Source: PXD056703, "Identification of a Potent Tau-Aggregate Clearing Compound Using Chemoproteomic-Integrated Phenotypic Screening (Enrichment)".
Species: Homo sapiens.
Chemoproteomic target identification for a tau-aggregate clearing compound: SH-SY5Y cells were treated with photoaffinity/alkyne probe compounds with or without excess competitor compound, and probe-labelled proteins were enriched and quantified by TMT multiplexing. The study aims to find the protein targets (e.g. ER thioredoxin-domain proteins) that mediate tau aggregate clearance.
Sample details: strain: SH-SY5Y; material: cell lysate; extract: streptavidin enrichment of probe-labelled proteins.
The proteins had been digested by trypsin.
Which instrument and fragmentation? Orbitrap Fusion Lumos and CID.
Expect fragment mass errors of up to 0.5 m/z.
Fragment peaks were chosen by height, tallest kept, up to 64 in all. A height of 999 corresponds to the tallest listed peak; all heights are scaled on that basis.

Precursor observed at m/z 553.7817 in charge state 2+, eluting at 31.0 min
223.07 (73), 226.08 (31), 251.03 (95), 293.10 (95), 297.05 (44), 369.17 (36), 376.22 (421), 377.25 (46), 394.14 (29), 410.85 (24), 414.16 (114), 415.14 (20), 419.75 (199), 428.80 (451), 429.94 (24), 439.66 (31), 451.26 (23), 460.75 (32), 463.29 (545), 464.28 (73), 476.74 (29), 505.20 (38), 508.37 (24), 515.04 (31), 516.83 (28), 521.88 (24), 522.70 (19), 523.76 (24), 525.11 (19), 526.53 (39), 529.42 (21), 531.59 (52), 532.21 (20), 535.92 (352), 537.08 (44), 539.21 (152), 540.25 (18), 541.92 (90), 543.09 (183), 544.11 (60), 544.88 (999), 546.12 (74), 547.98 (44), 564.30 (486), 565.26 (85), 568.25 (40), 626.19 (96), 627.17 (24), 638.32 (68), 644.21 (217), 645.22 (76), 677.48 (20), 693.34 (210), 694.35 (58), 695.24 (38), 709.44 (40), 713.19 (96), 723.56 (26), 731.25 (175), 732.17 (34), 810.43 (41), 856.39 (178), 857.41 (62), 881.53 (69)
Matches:
1) SYYETSK(tmt) - secure, 98%
Formula: C47[13C]4H76N9[15N]O17
Theoretical neutral mass: 1105.5494 Da
Matched intensity: 74%
Backbone bonds with an ion: 5 of 6
Species: Homo sapiens
Measured neutral mass: 1105.549 Da
Annotated peaks:
223.07 73 a2
226.08 31 unassigned
251.03 95 b2
293.10 95 unassigned
297.05 44 unassigned
369.17 36 unassigned
376.22 421 y1
377.25 46 y1 iso1
394.14 29 unassigned
410.85 24 unassigned
414.16 114 b3
415.14 20 b3 iso1
419.75 199 y5-H2O^2+
428.80 451 y5^2+
429.94 24 unassigned
439.66 31 unassigned
451.26 23 unassigned
460.75 32 unassigned
463.29 545 y2
464.28 73 y2 iso1
476.74 29 unassigned
505.20 38 unassigned
508.37 24 unassigned
515.04 31 unassigned
516.83 28 unassigned
521.88 24 unassigned
522.70 19 unassigned
523.76 24 unassigned
525.11 19 b4-H2O
526.53 39 unassigned
529.42 21 unassigned
531.59 52 unassigned
532.21 20 unassigned
535.92 352 unassigned
537.08 44 unassigned
539.21 152 unassigned
540.25 18 unassigned
541.92 90 unassigned
543.09 183 b4
544.11 60 b4 iso1
544.88 999 precursor-H2O^2+
546.12 74 unassigned
547.98 44 unassigned
564.30 486 y3
565.26 85 y3 iso1
568.25 40 unassigned
626.19 96 b5-H2O
627.17 24 b5-H2O iso1
638.32 68 unassigned
644.21 217 b5
645.22 76 b5 iso1
677.48 20 unassigned
693.34 210 y4
694.35 58 y4 iso1
695.24 38 unassigned
709.44 40 unassigned
713.19 96 b6-H2O
723.56 26 unassigned
731.25 175 b6
732.17 34 b6 iso1
810.43 41 unassigned
856.39 178 y5
857.41 62 y5 iso1
881.53 69 unassigned